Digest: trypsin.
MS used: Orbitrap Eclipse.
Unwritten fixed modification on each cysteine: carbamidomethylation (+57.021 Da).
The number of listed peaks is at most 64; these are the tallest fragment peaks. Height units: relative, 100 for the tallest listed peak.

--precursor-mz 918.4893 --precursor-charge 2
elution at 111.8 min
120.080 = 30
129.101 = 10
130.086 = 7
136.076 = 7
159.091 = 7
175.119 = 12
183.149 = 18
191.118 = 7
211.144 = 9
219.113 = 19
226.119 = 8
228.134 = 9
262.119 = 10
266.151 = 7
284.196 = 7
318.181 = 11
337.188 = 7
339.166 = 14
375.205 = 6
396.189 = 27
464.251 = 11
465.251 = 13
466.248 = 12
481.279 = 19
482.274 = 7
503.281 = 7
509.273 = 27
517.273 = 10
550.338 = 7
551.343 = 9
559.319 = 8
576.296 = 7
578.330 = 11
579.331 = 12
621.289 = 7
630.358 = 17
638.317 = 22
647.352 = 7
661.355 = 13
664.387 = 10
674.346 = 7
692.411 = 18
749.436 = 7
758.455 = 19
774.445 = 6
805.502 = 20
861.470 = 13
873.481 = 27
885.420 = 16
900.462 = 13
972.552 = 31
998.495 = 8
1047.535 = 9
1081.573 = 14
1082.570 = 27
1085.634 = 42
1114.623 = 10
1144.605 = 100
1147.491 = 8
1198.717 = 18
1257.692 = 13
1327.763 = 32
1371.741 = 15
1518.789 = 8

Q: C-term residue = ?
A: That is lysine (K).

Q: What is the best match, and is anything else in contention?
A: FAVFNLPWSLSAQDIK
Certainty: very high
Other candidates: none

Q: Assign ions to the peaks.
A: immonium F = 120.080 | y1-H2O = 129.101 | y1-NH3 = 130.086 | immonium W = 159.091 | a2 = 191.118 | b2 = 219.113 | b3 = 318.181 | internal-FNL = 375.205 | b4 = 465.251 | y4 = 503.281 | y6 = 661.355 | y7 = 774.445 | y8 = 861.470 | y9 = 1047.535 | y10 = 1144.605 | y11 = 1257.692 | y12 = 1371.741 | y13 = 1518.789

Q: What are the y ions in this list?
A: y4, y6, y7, y8, y9, y10, y11, y12 and y13.

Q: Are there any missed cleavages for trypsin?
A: None.

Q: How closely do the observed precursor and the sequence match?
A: The error is +1.2 ppm, given a calculated m/z of 918.4882.

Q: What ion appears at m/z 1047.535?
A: At m/z 1047.535: y9, corresponding to the last 9 residues (WSLSAQDIK), charge 1+.